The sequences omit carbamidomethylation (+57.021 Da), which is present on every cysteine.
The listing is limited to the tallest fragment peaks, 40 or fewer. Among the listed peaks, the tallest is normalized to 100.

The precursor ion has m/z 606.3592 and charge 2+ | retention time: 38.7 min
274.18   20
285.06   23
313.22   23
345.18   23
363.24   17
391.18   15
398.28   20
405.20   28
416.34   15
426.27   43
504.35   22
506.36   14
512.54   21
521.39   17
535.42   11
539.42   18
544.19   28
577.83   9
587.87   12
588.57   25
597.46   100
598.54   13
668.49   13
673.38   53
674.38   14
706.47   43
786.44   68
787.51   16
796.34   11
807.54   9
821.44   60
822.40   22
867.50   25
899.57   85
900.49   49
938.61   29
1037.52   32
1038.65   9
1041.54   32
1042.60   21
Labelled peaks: 274.18: y(2); 313.22: b(4); 345.18: y(3); 398.28: a(5) or y(4)-H2O; 416.34: y(4); 426.27: b(5); 521.39: b(6)-H2O; 535.42: y(10)^2; 539.42: b(6); 544.19: y(5); 597.46: parent-H2O^2; 668.49: b(7); 673.38: y(6); 674.38: y(6)+i; 786.44: y(7); 787.51: y(7)+i; 796.34: b(8); 867.50: b(9); 899.57: y(8); 900.49: y(8)+i; 938.61: b(10); 1037.52: b(11); 1038.65: b(11)+i
Sequence: AAGIIIEQAAVR (0.99)
Modified residues: none | Elemental formula: C53H94N16O16 | Backbone bonds with an ion: 9 of 11 | From protein: Leucine-binding protein domain-containing protein (ACA1_279470, L8H749) | Species: Acanthamoeba castellanii | Neutral mass: 1210.704 Da | Termini: one end was not made by the enzyme | Residues the ladder does not order: G3-I4

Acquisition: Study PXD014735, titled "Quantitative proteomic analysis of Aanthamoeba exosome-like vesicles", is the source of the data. Source organism: Acanthamoeba castellanii. Digestion: trypsin. Data were collected with CID fragmentation on LTQ Orbitrap. Fragments were measured at unit resolution, so match them within 0.5 m/z.